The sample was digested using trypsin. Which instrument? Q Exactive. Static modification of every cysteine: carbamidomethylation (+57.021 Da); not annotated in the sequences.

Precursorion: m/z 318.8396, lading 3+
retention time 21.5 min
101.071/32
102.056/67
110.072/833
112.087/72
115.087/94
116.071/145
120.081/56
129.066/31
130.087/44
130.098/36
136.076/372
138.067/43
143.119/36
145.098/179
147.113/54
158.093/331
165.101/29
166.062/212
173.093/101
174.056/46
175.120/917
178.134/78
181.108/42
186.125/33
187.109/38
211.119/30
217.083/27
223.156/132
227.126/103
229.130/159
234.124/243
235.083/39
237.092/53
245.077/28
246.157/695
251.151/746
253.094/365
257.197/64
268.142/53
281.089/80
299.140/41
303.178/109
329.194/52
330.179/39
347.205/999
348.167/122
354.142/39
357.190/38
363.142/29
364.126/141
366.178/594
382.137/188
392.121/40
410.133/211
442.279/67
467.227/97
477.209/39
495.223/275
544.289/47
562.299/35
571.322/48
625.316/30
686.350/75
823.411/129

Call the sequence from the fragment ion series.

The precursor m/z of 318.8396 at charge 3+ translates to a neutral mass of 953.497 Da.

y ions read from the C-terminal end; the starting point is water plus a proton (19.018):
y1 175.120: +156.102 = R
y2 246.157: +71.037 = A
y3 347.205: +101.048 = T
Beyond the last y ion, up to the whole peptide (MH+): 607.30 = residues left unassigned

With a proton (1.007) as the starting point, the b ladder from the N-terminus reads:
b2 251.151: +250.144 = a gap that fits H + L/I (order open)
b3 366.178: +115.027 = D
b4 495.223: +129.045 = E

From b 495.223, y 347.205 and the neutral mass: 113.08 = L/I

Partial sequence: <gap 250.144>DELTAR. Each L may be isoleucine.

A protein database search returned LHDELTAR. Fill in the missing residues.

Gap 250.144 -> LH (250.143)
The whole peptide comes to 953.493 Da, against 953.497 measured.

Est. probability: 99%
Assignments:
immonium E 102.056
immonium H 110.072
immonium R-NH3 112.087
internal TA-CO 145.098
y1-NH3 158.093
y3-H2O++ 165.101
internal TA 173.093
y1 175.120
internal DE-CO 217.083
a2 223.156
y2-NH3 229.130
internal DE 245.077
y2 246.157
b2 251.151
internal HD 253.094
y3-H2O 329.194
y3-NH3 330.179
y3 347.205
b3-H2O 348.167
internal HDE-H2O 364.126
b3 366.178
internal HDE 382.137
y4-H2O 442.279
a4 467.227
b4-H2O 477.209
b4 495.223
y5-H2O 571.322
y6-H2O 686.350
y7-H2O 823.411